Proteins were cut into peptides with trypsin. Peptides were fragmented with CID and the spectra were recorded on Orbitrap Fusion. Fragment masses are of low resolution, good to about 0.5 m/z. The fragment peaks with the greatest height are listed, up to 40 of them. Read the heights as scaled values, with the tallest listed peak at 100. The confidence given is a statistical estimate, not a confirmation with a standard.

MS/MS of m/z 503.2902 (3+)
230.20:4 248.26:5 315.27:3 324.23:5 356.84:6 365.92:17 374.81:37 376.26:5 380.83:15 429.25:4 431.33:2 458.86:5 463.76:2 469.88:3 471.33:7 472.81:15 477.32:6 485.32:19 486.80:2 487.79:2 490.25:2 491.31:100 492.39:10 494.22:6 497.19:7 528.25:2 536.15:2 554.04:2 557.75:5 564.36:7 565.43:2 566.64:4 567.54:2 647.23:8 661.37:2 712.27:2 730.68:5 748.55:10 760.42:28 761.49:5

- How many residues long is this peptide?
  9 amino acid residues.

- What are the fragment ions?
    365.92 y5-H2O^2+
  374.81 y5^2+
  376.26 y1
  380.83 b4^2+
  429.25 b5^2+
  472.81 b6^2+
  564.36 y3
  565.43 y3 iso1
  748.55 y5
  760.42 b4
  761.49 b4 iso1

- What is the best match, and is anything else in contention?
  [TMT6plex]-C[Carbamidomethyl]SK[Acetyl]LPSSTK[TMT6plex]
Confidence: confident
Not ruled out: n/a

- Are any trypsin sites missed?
  The peptide contains none.